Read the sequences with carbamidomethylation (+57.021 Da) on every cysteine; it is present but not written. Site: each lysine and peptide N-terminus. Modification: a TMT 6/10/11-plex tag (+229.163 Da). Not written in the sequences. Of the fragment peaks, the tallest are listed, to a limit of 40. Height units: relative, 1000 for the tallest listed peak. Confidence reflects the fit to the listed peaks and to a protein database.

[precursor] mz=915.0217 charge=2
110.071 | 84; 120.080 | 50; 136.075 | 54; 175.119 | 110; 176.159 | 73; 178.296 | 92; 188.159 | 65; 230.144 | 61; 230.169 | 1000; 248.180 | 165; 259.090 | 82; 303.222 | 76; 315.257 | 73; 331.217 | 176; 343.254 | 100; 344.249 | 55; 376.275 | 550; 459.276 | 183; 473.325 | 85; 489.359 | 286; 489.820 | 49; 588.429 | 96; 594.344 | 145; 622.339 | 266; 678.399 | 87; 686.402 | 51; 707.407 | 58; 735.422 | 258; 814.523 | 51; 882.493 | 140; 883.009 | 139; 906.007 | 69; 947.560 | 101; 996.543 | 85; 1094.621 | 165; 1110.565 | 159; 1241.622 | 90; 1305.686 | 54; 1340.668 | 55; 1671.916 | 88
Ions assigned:
  376.28 y1
  489.36 y2
  588.43 y3
  947.56 y6
  1094.62 y7
  331.22 b1
  459.28 b2
  622.34 b3
  735.42 b4
  882.49 b5
  996.54 b6
  1110.57 b7
  1241.62 b8
  303.22 a1
  594.34 a3
  906.01 precursor-H2O²⁺
  120.08 F immonium
  136.08 Y immonium
  230.17 intact tag
Candidate sequences:
1. TQYIFNNMVLK - confident, 99%
Mods: only the fixed ones | Precursor mass error: -1.9 ppm | Intensity explained: 70% | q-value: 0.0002 | Measured neutral mass: 1828.029 Da | Residues the ladder does not order: none

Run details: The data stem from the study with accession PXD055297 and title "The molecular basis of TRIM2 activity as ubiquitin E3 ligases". The study covers Homo sapiens and Mus musculus. Sample conditions: method: TMT isobaric labelling, high pH reversed-phase fractionation, nanoLC-MS/MS DDA; fraction: fraction 7. The enzyme used for digestion was trypsin. The fragments were produced by HCD.